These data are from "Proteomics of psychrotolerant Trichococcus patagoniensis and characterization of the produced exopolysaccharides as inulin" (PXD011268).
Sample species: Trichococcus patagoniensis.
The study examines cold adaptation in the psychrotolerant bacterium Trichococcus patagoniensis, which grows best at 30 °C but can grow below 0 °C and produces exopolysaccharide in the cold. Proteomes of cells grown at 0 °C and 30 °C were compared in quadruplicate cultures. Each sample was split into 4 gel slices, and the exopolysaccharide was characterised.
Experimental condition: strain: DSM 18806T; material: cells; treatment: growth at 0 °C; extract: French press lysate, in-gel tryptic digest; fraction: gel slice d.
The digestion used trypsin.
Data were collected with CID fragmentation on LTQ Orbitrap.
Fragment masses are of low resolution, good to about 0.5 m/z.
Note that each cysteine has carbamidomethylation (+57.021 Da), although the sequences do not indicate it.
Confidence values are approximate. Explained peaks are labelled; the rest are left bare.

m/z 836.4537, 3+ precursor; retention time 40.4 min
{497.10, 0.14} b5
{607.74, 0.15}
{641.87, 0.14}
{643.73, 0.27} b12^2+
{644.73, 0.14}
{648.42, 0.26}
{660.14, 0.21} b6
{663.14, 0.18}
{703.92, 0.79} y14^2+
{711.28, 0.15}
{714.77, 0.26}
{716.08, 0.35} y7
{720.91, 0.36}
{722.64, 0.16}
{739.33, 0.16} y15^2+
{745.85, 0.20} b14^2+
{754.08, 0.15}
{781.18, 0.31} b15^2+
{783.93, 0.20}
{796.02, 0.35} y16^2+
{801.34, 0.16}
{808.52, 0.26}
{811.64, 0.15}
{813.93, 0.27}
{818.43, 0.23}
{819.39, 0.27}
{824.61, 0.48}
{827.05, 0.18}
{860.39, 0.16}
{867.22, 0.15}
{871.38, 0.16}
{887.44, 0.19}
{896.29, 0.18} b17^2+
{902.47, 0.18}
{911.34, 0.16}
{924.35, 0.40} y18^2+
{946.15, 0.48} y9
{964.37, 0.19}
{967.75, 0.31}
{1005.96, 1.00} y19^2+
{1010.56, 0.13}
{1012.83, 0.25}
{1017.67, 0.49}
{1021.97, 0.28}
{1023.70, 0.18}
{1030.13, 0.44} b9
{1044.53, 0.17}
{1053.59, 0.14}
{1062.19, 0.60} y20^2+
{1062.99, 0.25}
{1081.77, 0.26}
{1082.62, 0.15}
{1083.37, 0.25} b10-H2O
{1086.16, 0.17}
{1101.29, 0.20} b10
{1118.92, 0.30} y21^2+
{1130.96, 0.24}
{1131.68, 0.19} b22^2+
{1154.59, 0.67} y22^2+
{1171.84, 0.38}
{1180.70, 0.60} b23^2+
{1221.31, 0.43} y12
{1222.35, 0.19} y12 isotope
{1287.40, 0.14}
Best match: QAALLYEQLAGKGFADDGTQALVK (very strong)
Mods: none
Chemical formula: C112H179N29O36
Error: +13.0 ppm
Matched intensity: 49%
Protein: 3-hydroxyisobutyrate dehydrogenase (C8U37_10194, A0A2T5IR08)
Protein's organism: Trichococcus patagoniensis
Neutral mass: 2506.339 Da
Order not fixed by the main ion series: Q1-A2, E7-Q8, G11-K12, G13-F14, G18-L22